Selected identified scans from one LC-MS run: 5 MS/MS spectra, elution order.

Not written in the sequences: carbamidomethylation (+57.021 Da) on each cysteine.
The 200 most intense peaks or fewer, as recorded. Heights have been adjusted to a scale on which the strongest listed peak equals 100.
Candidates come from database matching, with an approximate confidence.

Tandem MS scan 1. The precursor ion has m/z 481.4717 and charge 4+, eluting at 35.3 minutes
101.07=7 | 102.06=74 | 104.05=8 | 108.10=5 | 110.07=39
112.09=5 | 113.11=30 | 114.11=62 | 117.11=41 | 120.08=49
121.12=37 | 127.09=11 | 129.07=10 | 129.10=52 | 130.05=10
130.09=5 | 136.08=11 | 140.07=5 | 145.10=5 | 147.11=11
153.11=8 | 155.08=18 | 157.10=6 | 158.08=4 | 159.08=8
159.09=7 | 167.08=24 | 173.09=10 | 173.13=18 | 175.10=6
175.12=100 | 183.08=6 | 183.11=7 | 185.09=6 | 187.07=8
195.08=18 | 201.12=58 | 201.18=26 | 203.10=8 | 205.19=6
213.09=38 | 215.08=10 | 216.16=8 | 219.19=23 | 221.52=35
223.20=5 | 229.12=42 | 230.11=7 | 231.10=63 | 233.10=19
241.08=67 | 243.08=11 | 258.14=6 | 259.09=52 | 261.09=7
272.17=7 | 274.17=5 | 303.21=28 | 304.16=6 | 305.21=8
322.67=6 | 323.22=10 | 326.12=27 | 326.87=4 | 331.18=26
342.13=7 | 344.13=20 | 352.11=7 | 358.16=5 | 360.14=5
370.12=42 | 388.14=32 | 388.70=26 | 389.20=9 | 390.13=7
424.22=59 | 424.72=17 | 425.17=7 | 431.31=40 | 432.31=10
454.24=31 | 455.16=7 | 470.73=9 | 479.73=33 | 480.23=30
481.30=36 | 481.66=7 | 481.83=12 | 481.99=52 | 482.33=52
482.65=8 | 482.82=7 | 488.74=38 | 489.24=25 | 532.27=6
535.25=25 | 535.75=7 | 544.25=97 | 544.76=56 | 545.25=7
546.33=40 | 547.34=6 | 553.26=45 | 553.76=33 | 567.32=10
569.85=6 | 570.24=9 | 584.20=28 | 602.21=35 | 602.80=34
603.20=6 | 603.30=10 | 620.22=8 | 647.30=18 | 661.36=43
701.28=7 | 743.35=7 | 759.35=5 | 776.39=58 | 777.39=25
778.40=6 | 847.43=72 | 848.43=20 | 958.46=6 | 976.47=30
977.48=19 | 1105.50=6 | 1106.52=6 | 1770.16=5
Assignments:
y1	175.12
y9-H2O++	544.25
a1	102.06
y7	847.43
b2-H2O	241.08
a2	231.10
y7++	424.22
y6	776.39
internal TV	201.12
y9-H2O++ M+1	544.76
b2	259.09
y9++	553.26
y5	661.36
b3-H2O	370.12
internal VE	229.12
y4	546.33
y3	431.31
y8++	488.74
b5-H2O	602.21
y10++	602.80
y9++ M+1	553.76
y8-H2O++	479.73
b3	388.14
y8-H2O++ M+1	480.23
y8	976.47
y2	303.21
y5++	331.18
y6++	388.70
y8++ M+1	489.24
y6 M+1	777.39
y7 M+1	848.43
y8 M+1	977.48
internal MT	233.10
internal TV-CO	173.13
y7++ M+1	424.72
internal EM-H2O	243.08
internal MT-H2O	215.08
y10++ M+1	603.30
y3 M+1	432.31
y6++ M+1	389.20
Imm-M	104.05
internal AD-CO	159.08
b5	620.22
internal AD	187.07
y3++	216.16
internal TV-H2O	183.11
internal EEM	390.13
internal EM	261.09
b6-H2O	701.28
y5-NH3++	322.67
y8-H2O	958.46
y4 M+1	547.34
y9	1105.50
a3	360.14
Imm-R-NH3	112.09
First choice: EEEMTVVEEADDDKKR
Confidence: very high, 99%
Share of listed intensity explained: 59%
Cleavages seen: 13 of 15
Protein: Beta-catenin-like protein 1 (CTNNBL1, Q8WYA6)
Observed mass: 1921.858 Da

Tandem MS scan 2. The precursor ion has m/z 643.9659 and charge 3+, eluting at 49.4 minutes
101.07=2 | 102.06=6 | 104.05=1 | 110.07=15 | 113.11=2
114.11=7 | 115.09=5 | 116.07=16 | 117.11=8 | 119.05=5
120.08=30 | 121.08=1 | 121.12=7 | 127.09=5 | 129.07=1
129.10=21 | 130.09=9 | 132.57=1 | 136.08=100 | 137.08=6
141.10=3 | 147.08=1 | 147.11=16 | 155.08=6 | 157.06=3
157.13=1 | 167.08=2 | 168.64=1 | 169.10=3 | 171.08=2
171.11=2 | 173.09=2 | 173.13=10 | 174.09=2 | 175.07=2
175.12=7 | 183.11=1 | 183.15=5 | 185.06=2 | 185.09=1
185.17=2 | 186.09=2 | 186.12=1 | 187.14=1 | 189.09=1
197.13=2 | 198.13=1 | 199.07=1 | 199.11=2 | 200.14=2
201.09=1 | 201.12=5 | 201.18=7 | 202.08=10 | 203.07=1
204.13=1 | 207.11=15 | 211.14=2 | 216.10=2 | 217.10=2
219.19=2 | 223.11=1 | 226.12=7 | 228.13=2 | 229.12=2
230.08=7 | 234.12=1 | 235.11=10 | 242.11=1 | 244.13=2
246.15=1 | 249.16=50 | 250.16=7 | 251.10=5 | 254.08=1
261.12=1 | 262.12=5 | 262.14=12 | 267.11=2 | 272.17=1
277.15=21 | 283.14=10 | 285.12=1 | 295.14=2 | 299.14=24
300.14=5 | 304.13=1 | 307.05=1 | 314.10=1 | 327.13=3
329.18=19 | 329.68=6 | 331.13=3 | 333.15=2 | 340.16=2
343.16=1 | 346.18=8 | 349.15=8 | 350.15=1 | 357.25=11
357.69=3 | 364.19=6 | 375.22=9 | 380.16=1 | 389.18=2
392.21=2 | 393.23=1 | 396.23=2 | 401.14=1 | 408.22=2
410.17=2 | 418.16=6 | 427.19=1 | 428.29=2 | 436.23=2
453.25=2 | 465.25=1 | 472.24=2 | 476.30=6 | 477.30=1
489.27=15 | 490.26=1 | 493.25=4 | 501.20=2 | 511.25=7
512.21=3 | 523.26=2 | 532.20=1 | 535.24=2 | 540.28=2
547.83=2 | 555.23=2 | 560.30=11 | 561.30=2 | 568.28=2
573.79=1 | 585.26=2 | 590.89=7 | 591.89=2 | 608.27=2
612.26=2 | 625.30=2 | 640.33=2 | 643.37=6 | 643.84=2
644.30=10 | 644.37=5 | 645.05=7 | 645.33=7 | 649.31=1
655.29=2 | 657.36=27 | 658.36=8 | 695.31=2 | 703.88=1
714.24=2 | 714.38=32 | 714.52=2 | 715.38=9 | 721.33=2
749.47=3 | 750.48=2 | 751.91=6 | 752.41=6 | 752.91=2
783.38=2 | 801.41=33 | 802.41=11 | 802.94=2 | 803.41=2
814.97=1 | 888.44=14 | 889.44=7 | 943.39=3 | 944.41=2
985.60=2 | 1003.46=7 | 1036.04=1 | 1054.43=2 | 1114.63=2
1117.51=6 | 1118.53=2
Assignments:
Imm-Y	136.08
a2	249.16
y8	801.41
y7	714.38
Imm-F	120.08
y6	657.36
y1-H2O	129.10
b2	277.15
y6++	329.18
y1	147.11
y4	489.27
internal SF-CO	207.11
y9	888.44
y2	262.14
y8 M+1	802.41
y5	560.30
internal SF	235.11
internal PAN	283.14
internal NS	202.08
y7 M+1	715.38
y1-NH3	130.09
y3	375.22
y6 M+1	658.36
b3-H2O	346.18
internal SFN	349.15
y10	1003.46
internal GPA	226.12
a2 M+1	250.16
y9 M+1	889.44
b4	511.25
internal ND	230.08
Imm-Y M+1	137.08
y6++ M+1	329.68
internal GP	155.08
b3	364.19
y11	1117.51
internal GP-CO	127.09
internal FN	262.12
internal LD-CO	201.12
internal YS	251.10
b4-H2O	493.25
internal SS-H2O	157.06
y7++	357.69
internal PA-CO	141.10
internal YSFN	512.21
internal PA	169.10
internal NL	228.13
internal SF-H2O	217.10
y5 M+1	561.30
internal GPAN	340.16
y6-NH3	640.33
internal AN	186.09
y4-NH3	472.24
internal DS-H2O	185.06
internal NL-CO	200.14
b5	625.30
internal SS	175.07
y2-H2O	244.13
internal ST-H2O	171.08
internal TN	216.10
y8 M+2	803.41
b5-NH3	608.27
internal LD	229.12
b6-NH3	695.31
internal NS-CO	174.09
internal FN-CO	234.12
internal YS-CO	223.11
internal DS	203.07
Imm-F M+1	121.08
internal SGP	242.11
internal NLD	343.16
internal ST	189.09
internal SS-CO	147.08
First choice: IYSFNSTNDSSGPANLDK
Confidence: very high, 99%
Share of listed intensity explained: 66%
Cleavages seen: 15 of 17
Protein: ATP-dependent RNA helicase DHX29 (DHX29, Q7Z478)
Observed mass: 1928.876 Da

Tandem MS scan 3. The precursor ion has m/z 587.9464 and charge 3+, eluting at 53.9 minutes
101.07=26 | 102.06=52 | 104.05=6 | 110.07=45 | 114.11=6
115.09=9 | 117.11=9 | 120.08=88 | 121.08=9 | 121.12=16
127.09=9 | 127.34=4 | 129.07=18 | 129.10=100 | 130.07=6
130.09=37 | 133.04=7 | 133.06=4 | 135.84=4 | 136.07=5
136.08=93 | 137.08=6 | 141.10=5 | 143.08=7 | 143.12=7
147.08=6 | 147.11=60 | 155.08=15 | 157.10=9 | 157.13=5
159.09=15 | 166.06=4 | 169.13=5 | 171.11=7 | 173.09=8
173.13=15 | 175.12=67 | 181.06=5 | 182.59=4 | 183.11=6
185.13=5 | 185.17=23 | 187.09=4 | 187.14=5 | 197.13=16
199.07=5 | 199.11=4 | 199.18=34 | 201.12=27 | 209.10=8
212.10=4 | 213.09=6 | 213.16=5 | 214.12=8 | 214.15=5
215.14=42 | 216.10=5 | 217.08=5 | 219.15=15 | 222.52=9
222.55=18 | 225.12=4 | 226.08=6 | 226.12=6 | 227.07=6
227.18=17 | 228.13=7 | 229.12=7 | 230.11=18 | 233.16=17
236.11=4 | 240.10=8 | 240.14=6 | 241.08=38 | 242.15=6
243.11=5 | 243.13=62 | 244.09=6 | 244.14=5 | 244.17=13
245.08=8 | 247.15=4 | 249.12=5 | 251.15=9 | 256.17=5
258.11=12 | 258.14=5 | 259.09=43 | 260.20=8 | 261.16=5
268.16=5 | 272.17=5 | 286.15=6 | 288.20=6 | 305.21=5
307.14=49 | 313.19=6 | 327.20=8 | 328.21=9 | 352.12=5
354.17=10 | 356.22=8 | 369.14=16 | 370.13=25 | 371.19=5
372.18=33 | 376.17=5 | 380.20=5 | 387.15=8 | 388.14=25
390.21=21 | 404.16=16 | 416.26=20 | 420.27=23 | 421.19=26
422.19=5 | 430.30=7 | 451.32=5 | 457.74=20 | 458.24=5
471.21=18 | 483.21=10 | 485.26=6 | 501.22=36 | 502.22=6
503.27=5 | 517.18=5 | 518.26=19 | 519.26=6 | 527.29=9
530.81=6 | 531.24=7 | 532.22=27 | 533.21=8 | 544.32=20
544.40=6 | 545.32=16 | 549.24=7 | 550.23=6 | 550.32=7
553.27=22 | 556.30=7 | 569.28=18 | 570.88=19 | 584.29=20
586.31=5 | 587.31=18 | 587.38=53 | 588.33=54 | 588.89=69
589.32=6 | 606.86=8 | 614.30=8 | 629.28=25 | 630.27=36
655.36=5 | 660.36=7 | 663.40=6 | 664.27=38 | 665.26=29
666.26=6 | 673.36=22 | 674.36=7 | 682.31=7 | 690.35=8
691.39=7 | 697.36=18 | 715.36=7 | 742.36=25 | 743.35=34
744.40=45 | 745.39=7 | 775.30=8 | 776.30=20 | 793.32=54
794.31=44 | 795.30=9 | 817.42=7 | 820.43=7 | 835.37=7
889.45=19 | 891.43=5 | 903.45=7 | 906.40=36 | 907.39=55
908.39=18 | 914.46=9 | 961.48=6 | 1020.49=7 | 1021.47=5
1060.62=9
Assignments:
y1-H2O	129.10
b2	243.13
y1	147.11
y6	793.32
Imm-E	102.06
y2	307.14
a2	215.14
y5	664.27
y1-NH3	130.09
y7	906.40
b5	630.27
b4	501.22
b6	743.35
b3	372.18
y4-NH3	532.22
Imm-Q	101.07
y3	421.19
internal EEE	388.14
internal EEE-H2O	370.13
y6-NH3	776.30
y3-NH3	404.16
b3-H2O	354.17
b4-H2O	483.21
internal Q[Deamidated]II	356.22
y6-H2O	775.30
y4	549.24
y4-H2O	531.24
Imm-C(cam)	133.04
internal EQ[Deamidated]II	485.26
b4 M+1	502.22
b2 M+1	244.14
internal EEEQ[Deamidated]	517.18
y3 M+1	422.19
b2-H2O	225.12
First choice: LEEEQ[Deamidated]IILEDQNCK
Confidence: high, 90%
Also possible: LEEEQIILEDQNCK with an M+1 precursor (very low, 5%)
Share of listed intensity explained: 31%
Cleavages seen: 12 of 13
Protein: Myosin-9 (MYH9, P35579)
Observed mass: 1760.817 Da

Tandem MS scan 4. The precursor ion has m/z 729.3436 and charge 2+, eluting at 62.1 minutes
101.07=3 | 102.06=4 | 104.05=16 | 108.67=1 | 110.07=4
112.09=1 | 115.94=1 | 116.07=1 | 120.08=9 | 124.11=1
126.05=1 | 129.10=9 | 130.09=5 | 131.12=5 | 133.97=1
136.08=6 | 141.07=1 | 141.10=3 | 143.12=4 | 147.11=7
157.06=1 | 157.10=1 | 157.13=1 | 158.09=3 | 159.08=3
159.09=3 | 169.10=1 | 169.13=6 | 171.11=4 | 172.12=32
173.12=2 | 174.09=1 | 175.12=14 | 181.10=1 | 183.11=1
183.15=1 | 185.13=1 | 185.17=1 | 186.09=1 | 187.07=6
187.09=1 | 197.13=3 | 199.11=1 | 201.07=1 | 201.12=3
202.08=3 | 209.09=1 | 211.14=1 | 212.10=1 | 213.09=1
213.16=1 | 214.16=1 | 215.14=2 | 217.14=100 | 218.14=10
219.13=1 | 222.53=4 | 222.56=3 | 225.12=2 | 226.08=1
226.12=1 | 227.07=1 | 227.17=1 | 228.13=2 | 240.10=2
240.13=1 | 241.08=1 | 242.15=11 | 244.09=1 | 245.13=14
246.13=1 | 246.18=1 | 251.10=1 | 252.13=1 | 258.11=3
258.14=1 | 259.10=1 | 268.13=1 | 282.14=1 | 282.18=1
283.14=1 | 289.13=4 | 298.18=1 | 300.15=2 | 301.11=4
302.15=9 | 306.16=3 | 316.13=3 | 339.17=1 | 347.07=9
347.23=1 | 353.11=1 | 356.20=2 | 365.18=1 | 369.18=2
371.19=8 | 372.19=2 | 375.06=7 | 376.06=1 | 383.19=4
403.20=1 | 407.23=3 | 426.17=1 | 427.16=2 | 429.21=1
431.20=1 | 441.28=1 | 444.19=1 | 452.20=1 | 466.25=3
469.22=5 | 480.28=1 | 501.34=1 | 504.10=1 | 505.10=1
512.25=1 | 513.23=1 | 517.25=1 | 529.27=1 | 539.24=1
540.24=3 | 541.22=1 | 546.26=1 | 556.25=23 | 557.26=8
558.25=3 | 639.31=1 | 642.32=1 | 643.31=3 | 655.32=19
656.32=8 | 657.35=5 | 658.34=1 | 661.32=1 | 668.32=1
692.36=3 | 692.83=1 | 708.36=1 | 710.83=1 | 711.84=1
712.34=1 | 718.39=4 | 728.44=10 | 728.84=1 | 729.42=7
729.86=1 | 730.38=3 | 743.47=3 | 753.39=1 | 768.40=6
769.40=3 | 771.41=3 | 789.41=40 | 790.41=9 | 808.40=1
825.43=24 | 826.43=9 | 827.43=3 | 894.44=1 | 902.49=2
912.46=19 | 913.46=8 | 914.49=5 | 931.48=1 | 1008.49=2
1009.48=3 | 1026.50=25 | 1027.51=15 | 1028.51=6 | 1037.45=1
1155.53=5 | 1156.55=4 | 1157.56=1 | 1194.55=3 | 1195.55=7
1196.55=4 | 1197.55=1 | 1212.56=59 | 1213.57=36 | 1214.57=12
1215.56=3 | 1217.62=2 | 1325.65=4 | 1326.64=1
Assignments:
a2	217.14
y11	1212.56
y11 M+1	1213.57
y9	1026.50
y7	825.43
y4	556.25
y5	655.32
y8	912.46
Imm-M	104.05
y9 M+1	1027.51
y1	175.12
b2	245.13
y11 M+2	1214.57
a2 M+1	218.14
b3	302.15
y7 M+1	826.43
y8 M+1	913.46
y5 M+1	656.32
y4 M+1	557.26
y11-NH3	1195.55
Imm-Y	136.08
y9 M+2	1028.51
internal GE	187.07
y6	768.40
y10	1155.53
y3	469.22
internal GEN	301.11
y2-NH3	289.13
Imm-E	102.06
internal IG-CO	143.12
y12	1325.65
y11-NH3 M+1	1196.55
y10 M+1	1156.55
internal IG	171.11
y9-NH3	1009.48
y6 M+1	769.40
y2	306.16
y7 M+2	827.43
internal GE-CO	159.08
internal NS	202.08
y11-H2O	1194.55
y1-NH3	158.09
internal NSGL	372.19
y9-H2O	1008.49
internal IGE	300.15
b4	431.20
internal EN	244.09
y10 M+2	1157.56
internal NSG	259.10
b2 M+1	246.13
y3-NH3	452.20
a4	403.20
internal IGE-H2O	282.14
internal SGL	258.14
internal SY	251.10
internal SGL-H2O	240.13
y11-NH3 M+2	1197.55
internal LV	213.16
y7-NH3	808.40
internal NS-CO	174.09
y8-H2O	894.44
internal LV-CO	185.17
internal EN-H2O	226.08
Imm-R-NH3	112.09
First choice: MIGENSGLVSYMR with an M+1 precursor
Confidence: high, 90%
Share of listed intensity explained: 62%
Cleavages seen: 12 of 12
Protein: EPM2A-interacting protein 1 (EPM2AIP1, Q7L775)
Observed mass: 1456.673 Da (M+1 peak)

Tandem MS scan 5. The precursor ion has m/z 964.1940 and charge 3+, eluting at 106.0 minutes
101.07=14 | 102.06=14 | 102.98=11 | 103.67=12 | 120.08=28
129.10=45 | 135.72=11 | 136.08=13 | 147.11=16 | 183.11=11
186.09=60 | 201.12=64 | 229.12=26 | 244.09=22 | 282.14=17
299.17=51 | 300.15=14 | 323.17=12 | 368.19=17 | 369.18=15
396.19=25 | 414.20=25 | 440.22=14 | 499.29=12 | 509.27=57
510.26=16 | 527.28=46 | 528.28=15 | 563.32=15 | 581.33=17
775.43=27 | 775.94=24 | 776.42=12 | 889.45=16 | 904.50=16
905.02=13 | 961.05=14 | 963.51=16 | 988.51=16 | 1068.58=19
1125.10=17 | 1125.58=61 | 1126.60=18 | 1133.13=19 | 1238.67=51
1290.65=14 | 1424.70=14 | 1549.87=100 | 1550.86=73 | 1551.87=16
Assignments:
y14	1549.87
a2	201.12
y10	1125.58
internal AN	186.09
b5-H2O	509.27
internal ANL	299.17
y11	1238.67
b5	527.28
y1-H2O	129.10
y14++	775.43
b2	229.12
b4-H2O	396.19
b4	414.20
y14++ M+1	775.94
internal QD	244.09
y20++	1068.58
b3-H2O	282.14
y1	147.11
y8	889.45
b5-NH3	510.26
b5 M+1	528.28
Imm-Q	101.07
a1	102.06
b3	300.15
a5	499.29
First choice: EVANLVQDTLGSLPTILHVDDSLQAIK with an M+1 precursor
Confidence: high, 90%
Share of listed intensity explained: 66%
Cleavages seen: 10 of 26
Protein: Dedicator of cytokinesis protein 4 (DOCK4, Q8N1I0)
Observed mass: 2889.560 Da (M+1 peak)

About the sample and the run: The sample was sourced from Homo sapiens. The sample: material: kidney tissue; method: LC-MS/MS, Q Exactive HF. Digestion was done with trypsin. For these spectra the fragmentation method was HCD.